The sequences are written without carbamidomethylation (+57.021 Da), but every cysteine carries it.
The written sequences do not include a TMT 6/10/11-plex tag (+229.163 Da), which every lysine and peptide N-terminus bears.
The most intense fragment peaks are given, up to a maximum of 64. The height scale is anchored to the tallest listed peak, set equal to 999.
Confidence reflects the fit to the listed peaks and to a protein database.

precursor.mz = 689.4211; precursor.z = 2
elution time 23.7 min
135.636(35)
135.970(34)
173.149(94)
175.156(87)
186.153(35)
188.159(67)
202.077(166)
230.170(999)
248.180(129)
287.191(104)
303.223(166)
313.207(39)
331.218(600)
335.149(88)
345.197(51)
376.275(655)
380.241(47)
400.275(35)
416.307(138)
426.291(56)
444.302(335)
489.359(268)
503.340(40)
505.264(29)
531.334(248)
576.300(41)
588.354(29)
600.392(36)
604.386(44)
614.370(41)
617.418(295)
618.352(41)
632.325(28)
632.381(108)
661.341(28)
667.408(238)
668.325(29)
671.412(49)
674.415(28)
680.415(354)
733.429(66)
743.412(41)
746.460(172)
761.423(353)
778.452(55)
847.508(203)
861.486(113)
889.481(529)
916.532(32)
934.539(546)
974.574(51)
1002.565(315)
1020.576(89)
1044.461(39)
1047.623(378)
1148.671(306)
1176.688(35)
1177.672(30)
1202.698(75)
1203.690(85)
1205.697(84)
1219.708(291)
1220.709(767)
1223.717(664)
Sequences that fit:
  TISTEQIK, 99%
PTMs: only the fixed ones; Theoretical neutral mass: 1376.8281 Da; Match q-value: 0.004; Peptide ends: one end was not made by the enzyme; Residues whose order the peaks leave open: none
Annotated peaks:
135.636(35) (?)
135.970(34) (?)
173.149(94) (?)
175.156(87) (?)
186.153(35) (?)
188.159(67) (?)
202.077(166) (?)
230.170(999) (whole tag)
248.180(129) (?)
287.191(104) (?)
303.223(166) (a1)
313.207(39) (?)
331.218(600) (b1)
335.149(88) (?)
345.197(51) (?)
376.275(655) (y1)
380.241(47) (?)
400.275(35) (?)
416.307(138) (a2)
426.291(56) (b2-H2O)
444.302(335) (b2)
489.359(268) (y2)
503.340(40) (a3)
505.264(29) (?)
531.334(248) (b3)
576.300(41) (?)
588.354(29) (?)
600.392(36) (y3-NH3)
604.386(44) (a4)
614.370(41) (b4-H2O)
617.418(295) (y3)
618.352(41) (?)
632.325(28) (?)
632.381(108) (b4)
661.341(28) (?)
667.408(238) (?)
668.325(29) (?)
671.412(49) (?)
674.415(28) (?)
680.415(354) (p-H2O++)
733.429(66) (a5)
743.412(41) (b5-H2O)
746.460(172) (y4)
761.423(353) (b5)
778.452(55) (?)
847.508(203) (y5)
861.486(113) (a6)
889.481(529) (b6)
916.532(32) (y6-H2O)
934.539(546) (y6)
974.574(51) (a7)
1002.565(315) (b7)
1020.576(89) (?)
1044.461(39) (?)
1047.623(378) (y7)
1148.671(306) (?)
1176.688(35) (?)
1177.672(30) (?)
1202.698(75) (?)
1203.690(85) (?)
1205.697(84) (?)
1219.708(291) (?)
1220.709(767) (?)
1223.717(664) (?)

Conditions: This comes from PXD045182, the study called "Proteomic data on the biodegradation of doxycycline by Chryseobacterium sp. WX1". organism=Chryseobacterium sp. P567. Recorded for this sample: strain: WX1; material: cells; time: 24 h; medium: doxycycline degradation medium. Proteolysis was carried out with trypsin. MS2 spectra: HCD, acquired on Orbitrap Exploris 480.